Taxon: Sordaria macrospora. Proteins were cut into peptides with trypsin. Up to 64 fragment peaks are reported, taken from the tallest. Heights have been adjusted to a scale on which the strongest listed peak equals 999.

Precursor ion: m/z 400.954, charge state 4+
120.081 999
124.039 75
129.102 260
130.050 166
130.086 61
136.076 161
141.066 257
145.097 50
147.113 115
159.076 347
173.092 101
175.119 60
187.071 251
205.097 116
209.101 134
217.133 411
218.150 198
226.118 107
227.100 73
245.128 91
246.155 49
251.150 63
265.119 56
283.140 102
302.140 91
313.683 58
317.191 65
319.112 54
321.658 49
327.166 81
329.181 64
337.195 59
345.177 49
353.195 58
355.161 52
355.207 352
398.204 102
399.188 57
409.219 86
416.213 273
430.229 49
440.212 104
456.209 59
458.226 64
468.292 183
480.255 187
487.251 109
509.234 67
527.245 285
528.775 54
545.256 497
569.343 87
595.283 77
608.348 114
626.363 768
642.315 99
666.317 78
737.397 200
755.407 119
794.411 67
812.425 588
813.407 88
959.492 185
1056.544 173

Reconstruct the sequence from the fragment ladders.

The precursor at m/z 400.954, charge 4+, has a neutral mass of 1599.787 Da.

y ladder as read from the C-terminus, with water plus a proton (19.018) as the base:
y1 147.113: +128.095 = K
y2 218.150: +71.037 = A
y3 355.207: +137.057 = H
y4 468.292: +113.085 = L/I
y5 569.343: +101.051 = T
y6 626.363: +57.020 = G
y7 755.407: +129.044 = E
y8 812.425: +57.018 = G
y9 959.492: +147.067 = F
y10 1056.544: +97.052 = P
Taking the last y ion from MH+ leaves 544.25 = a gap, left open

From the N-terminus, the b series, with one proton (1.007) as its origin:
b ion 345.177: +344.170 = a gap, left open
b ion 416.213: +71.036 = A
b ion 545.256: +129.043 = E
b ion 642.315: +97.059 = P

Partial sequence: <gap 344.170>AEPFGEGTLHAK. Any L could be I.

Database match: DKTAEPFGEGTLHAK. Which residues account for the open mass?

DKT accounts for the 344.170 gap (calc. 344.170).
Total: 1599.789 Da calculated, 1599.787 Da from the precursor.

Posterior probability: 0.99
Explained peaks: 120.081 -> imm(F) | 129.102 -> y1-H2O+ | 130.086 -> y1-NH3+ | 141.066 -> GT-H2O internal | 147.113 -> y1+ | 159.076 -> GT internal | 173.092 -> b3++ | 187.071 -> GE internal | 205.097 -> FG internal | 209.101 -> HA internal | 217.133 -> PF-CO internal | 218.150 -> y2+ | 226.118 -> b2-H2O+ | 227.100 -> b2-NH3+ | 245.128 -> PF internal | 251.150 -> LH internal | 313.683 -> y6++ | 321.658 -> b6++ | 327.166 -> b3-H2O+ | 337.195 -> y3-H2O+ | 345.177 -> b3+ | 355.207 -> y3+ | 398.204 -> b4-H2O+ | 399.188 -> b4-NH3+ | 409.219 -> GTLH internal | 416.213 -> b4+ | 430.229 -> KTAE internal | 468.292 -> y4+ | 480.255 -> y9++ | 527.245 -> b5-H2O+ | 528.775 -> y10++ | 545.256 -> b5+ | 569.343 -> y5+ | 608.348 -> y6-H2O+ | 626.363 -> y6+ | 642.315 -> b6+ | 737.397 -> y7-H2O+ | 755.407 -> y7+ | 794.411 -> y8-H2O+ | 812.425 -> y8+ | 959.492 -> y9+ | 1056.544 -> y10+